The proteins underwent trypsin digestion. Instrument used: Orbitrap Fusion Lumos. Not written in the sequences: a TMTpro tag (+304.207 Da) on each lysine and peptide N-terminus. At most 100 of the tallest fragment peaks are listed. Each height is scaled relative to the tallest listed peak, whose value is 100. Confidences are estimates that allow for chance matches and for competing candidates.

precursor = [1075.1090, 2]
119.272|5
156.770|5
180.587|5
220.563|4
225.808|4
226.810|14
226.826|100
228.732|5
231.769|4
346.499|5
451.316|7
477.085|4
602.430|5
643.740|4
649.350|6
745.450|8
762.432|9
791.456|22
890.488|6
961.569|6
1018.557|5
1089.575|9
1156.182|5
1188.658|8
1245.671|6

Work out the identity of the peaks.
791.456: y4
1089.575: b7
762.432: b4
1188.658: b8
451.316: y1
1245.671: b9
961.569: y6
649.350: b3
890.488: b5
1018.557: b6

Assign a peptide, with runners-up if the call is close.
ENTLQQAVGLPDQK (almost certain, 99%)

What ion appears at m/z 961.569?
The peak at m/z 961.569 is assigned to y6, which represents the last 6 residues (GLPDQK), charge 1+.

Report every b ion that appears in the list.
b3, b4, b5, b6, b7, b8 and b9.

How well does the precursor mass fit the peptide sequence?
Theoretical m/z = 1075.1091, thus error = -0.1 ppm.